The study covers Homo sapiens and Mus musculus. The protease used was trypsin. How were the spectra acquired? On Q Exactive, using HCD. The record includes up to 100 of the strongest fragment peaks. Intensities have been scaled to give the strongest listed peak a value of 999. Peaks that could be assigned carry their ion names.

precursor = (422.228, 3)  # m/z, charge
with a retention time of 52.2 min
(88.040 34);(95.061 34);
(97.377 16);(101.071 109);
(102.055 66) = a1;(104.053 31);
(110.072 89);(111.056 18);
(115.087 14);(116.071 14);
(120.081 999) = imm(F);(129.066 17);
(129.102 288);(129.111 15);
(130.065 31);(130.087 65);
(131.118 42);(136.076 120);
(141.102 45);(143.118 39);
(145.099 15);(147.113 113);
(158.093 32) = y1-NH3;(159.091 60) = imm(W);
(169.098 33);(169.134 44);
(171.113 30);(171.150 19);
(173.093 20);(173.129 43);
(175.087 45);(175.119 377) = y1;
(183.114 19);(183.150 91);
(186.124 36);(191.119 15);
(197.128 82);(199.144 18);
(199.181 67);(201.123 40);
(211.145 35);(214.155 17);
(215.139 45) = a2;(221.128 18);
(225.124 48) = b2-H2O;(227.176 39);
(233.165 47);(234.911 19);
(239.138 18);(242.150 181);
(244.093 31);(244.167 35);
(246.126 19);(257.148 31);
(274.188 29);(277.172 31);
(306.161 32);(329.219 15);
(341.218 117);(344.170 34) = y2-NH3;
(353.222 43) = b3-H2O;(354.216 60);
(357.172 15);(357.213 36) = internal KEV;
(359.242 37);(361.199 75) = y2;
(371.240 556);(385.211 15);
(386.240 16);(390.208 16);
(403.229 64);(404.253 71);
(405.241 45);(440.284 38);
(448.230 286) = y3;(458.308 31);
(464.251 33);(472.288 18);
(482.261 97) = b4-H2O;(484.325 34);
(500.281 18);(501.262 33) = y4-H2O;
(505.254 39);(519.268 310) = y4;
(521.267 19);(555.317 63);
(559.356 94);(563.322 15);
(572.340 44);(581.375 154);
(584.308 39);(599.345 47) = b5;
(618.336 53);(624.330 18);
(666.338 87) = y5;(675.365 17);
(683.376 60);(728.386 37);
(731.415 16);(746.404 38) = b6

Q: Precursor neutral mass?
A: The calculation (m/z − 1.00728) × 3 returns 1263.662 Da.

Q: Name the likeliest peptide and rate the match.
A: ELKEVFASWR
ID confidence: 0.99
Probably mixed in: LQVVDQPLPVR, 3+, precursor 421.92. Ions: b2 242.150, y2 274.188, b3 341.218, y3 371.240, y4 484.325, b5 555.317, y5 581.375, b6 683.376